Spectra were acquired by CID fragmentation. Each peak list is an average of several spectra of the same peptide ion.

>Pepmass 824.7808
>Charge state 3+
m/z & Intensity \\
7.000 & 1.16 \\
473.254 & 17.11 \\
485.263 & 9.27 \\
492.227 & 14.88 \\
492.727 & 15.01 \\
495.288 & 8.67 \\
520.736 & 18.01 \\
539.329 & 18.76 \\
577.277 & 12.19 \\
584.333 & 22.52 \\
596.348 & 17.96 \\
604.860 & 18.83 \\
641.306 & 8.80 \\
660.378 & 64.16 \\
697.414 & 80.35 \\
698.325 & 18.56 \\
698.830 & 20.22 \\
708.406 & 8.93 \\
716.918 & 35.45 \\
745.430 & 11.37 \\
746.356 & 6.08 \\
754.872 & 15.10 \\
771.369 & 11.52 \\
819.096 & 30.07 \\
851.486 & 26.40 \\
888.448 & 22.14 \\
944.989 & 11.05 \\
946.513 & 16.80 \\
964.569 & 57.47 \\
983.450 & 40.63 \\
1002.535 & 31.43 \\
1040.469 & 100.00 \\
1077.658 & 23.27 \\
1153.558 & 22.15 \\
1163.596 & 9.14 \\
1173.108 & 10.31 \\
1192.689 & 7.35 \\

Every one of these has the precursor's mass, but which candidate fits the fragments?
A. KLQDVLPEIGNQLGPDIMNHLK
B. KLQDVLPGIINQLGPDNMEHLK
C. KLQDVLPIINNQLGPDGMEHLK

Answer: B
Counting the matched b and y ions gives 6 for A, 24 for B and 9 for C.

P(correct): 0.99
Peak annotations: 1040.469: y(9) | 697.414: b(6) | 660.378: b(12)²⁺ | 964.569: b(9) | 983.450: y(8) | 716.918: b(13)²⁺ | 819.096: prec-NH3³⁺ | 851.486: b(8) | 1077.658: b(10) | 584.333: b(5) | 1153.558: y(10) | 888.448: y(16)²⁺ | 698.830: y(12)²⁺ M+1 | 539.329: b(10)²⁺ | 698.325: y(12)²⁺ | 520.736: y(9)²⁺ | 596.348: b(11)²⁺ | 754.872: y(13)²⁺ | 492.727: y(8)²⁺ M+1 | 492.227: y(8)²⁺ | 577.277: y(10)²⁺ | 771.369: y(6) | 745.430: b(14)²⁺ | 944.989: y(17)²⁺ | 485.263: b(4) | 1163.596: b(21)²⁺ | 708.406: b(13)-NH3²⁺ | 641.306: y(11)²⁺ | 495.288: internal-PGIIN | 746.356: y(13)-NH3²⁺